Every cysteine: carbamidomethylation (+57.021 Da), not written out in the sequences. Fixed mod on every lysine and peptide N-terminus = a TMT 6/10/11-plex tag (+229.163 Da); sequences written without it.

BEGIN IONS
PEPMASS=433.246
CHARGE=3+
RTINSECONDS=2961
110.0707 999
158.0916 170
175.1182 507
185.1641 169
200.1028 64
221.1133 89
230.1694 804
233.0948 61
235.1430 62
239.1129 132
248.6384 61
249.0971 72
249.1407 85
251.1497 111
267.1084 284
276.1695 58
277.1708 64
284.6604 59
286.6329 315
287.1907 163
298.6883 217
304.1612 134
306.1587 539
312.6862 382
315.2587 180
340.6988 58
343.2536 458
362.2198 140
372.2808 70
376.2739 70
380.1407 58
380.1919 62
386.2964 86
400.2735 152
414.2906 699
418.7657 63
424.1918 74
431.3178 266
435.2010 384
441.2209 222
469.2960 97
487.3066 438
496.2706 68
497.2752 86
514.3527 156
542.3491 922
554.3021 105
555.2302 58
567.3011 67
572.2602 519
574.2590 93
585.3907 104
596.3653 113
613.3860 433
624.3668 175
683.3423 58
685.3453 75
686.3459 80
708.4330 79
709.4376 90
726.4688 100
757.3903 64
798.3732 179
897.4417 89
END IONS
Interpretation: LAQALHEMR, probability 99%
Mods: only the fixed ones
Theoretical neutral mass: 1296.7175 Da
Intensity explained: 65%
Observed mass: 1296.716 Da
Order not fixed by the main ion series: none
What each peak is:
  110.0707 immonium H
  158.0916 y1-NH3
  175.1182 y1
  200.1028 AQ internal
  230.1694 cleaved tag
  239.1129 HE-CO internal
  249.0971 HE-H2O internal
  251.1497 LH internal
  267.1084 HE internal
  286.6329 y4++
  306.1587 y2
  315.2587 a1
  343.2536 b1
  380.1919 LHE internal
  386.2964 a2
  414.2906 b2
  435.2010 y3
  514.3527 a3
  542.3491 b3
  555.2302 y4-NH3
  572.2602 y4
  585.3907 a4
  596.3653 b4-NH3
  613.3860 b4
  685.3453 y5
  709.4376 b5-NH3
  726.4688 b5
Likely co-fragmented peptide: GISHVIVDEIHER [z=4] - y2 304.1612, b2 400.2735, y3 441.2209, b3 487.3066, y4 554.3021, b4 624.3668, y5 683.3423, y6 798.3732, y7 897.4417

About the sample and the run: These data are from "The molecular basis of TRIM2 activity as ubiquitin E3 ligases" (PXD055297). Species in the dataset: Homo sapiens and Mus musculus. Experimental condition: method: TMT isobaric labelling, high pH reversed-phase fractionation, nanoLC-MS/MS DDA; fraction: fraction 11. Peptides were generated by digestion with trypsin. Note that fragmentation was by HCD.